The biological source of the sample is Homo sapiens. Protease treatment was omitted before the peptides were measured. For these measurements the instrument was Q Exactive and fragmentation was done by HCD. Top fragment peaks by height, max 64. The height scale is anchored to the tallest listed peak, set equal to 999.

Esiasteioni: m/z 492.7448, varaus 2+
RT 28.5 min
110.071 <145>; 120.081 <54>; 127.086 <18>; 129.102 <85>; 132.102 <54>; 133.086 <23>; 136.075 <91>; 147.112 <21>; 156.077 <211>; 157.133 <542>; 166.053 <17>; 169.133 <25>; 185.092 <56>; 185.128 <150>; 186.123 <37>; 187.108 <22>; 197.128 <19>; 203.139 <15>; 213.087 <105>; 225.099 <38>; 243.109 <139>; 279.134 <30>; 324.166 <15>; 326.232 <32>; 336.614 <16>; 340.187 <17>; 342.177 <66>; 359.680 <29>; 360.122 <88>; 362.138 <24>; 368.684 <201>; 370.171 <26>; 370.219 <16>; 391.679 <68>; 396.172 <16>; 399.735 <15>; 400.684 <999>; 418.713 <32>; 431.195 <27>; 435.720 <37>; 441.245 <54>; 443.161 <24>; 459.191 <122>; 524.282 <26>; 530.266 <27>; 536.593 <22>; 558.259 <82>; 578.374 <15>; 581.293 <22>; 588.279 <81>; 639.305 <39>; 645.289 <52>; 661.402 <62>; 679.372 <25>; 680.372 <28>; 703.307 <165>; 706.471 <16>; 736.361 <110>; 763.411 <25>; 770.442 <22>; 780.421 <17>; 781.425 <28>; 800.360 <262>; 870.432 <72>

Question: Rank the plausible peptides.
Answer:
- ALPDM[Oxidation]VVSH [firm]

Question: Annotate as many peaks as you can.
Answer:
y1 156.077
y2 243.109
y3 342.177
y4 441.245
y5 588.279
y6 703.307
y7 800.360
y7^2 400.684
b2 185.128
y2-18 225.099
y3-18 324.166
y5-64 524.282
y6-64 639.305
y7-64 736.361
y7-64^2 368.684
y7-18^2 391.679
a2 157.133
internal PD-28 185.092
internal VS 187.108
internal PD 213.087
internal PDM[Oxidation] 360.122
internal DM[Oxidation]V 362.138
internal PDM[Oxidation]V 459.191
internal PDM[Oxidation]VV 558.259
internal PDM[Oxidation]VVS 645.289
imm(H) 110.071

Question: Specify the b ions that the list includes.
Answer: b2.

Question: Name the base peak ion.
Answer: mz=400.684; ion=y7^2; description=the last 7 residues (PDMVVSH), charge 2+

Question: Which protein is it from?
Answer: Protein NDRG1 (NDRG1, Q92597), residues 186 to 194.

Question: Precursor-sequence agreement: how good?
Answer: The expected m/z is 492.7446, making the error +0.4 ppm.